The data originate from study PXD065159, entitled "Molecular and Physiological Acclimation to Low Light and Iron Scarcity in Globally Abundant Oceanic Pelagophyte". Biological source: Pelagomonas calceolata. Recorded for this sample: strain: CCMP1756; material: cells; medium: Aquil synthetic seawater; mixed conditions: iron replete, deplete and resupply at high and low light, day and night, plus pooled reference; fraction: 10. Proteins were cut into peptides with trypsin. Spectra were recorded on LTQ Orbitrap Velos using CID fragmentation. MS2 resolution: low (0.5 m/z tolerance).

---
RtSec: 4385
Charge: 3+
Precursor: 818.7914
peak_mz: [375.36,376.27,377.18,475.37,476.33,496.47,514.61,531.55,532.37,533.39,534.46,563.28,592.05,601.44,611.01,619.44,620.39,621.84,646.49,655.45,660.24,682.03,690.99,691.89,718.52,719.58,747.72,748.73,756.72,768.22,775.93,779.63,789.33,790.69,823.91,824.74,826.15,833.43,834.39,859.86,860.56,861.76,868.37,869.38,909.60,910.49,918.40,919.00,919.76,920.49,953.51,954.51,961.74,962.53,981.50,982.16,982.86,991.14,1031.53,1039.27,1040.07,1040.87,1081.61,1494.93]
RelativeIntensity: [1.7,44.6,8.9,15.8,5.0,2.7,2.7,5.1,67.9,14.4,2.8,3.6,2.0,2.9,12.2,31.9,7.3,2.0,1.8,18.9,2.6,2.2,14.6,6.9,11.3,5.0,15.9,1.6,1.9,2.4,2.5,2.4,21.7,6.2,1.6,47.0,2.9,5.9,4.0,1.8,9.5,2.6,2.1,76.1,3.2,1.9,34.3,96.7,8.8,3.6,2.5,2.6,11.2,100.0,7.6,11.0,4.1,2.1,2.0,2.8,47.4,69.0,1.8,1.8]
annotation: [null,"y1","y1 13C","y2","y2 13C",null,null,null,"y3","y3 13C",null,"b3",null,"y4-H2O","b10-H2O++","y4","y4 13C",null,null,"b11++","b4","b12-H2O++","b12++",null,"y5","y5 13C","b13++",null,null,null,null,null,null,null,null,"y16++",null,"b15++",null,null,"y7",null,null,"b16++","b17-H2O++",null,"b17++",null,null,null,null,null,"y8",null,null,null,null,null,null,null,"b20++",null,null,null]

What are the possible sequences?
(tmt)-ADFPFTTATGAALTAAVSGVK(tmt), 0.99

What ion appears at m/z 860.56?
You are looking at y7 at m/z 860.56, which corresponds to the last 7 residues (AAVSGVK), charge 1+.